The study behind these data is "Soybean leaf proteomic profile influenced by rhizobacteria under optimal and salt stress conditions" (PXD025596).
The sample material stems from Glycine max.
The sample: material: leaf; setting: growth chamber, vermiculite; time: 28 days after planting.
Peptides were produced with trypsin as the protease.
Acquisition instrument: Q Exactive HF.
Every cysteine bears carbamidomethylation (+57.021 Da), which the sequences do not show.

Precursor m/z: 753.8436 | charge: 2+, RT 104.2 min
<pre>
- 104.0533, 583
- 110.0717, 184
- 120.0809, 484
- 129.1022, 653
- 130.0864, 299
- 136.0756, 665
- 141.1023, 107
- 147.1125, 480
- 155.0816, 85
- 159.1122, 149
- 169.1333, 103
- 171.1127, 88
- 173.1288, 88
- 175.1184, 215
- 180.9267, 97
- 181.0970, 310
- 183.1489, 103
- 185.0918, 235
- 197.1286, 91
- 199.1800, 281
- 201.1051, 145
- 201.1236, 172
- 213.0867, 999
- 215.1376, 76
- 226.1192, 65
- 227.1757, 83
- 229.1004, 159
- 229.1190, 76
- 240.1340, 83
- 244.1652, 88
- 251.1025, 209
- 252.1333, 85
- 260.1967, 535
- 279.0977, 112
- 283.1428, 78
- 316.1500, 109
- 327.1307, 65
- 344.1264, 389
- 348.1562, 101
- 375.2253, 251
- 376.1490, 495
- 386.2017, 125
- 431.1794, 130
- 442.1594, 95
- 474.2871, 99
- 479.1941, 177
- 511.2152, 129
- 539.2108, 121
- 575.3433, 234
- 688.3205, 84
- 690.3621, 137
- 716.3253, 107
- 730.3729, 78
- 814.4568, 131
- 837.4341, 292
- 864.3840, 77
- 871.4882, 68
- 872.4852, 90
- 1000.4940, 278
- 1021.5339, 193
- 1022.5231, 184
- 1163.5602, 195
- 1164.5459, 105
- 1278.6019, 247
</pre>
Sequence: MPDYYFDTVDLK
Probability: 0.99
Formula: C70H99N13O22S | Calculated monoisotopic mass: 1505.6748 Da | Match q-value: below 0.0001 | Observed mass: 1505.673 Da | Residues whose order the peaks leave open: none
Marked peaks: 147.1125 = y1 +K, 260.1967 = y2 +L, 375.2253 = y3 +D, 474.2871 = y4 +V, 575.3433 = y5 +T, 690.3621 = y6 +D, 837.4341 = y7 +F, 1000.4940 = y8 +Y, 1163.5602 = y9 +Y, 1278.6019 = y10 +D, 688.3205 = y11++ +P, 229.1004 = b2 +MP, 344.1264 = b3 +D, 129.1022 = y1-H2O, 130.0864 = y1-NH3, 201.1051 = a2, 173.1288 = internal TV-CO, 185.0918 = internal PD-CO, 201.1236 = internal TV, 213.0867 = internal PD, 229.1190 = internal DL, 251.1025 = internal DY-CO, 279.0977 = internal DY, 316.1500 = internal DTV, 327.1307 = internal YY, 376.1490 = internal PDY, 431.1794 = internal DTVD, 442.1594 = internal DYY, 539.2108 = internal PDYY, 104.0533 = imm M, 120.0809 = imm F, 136.0756 = imm Y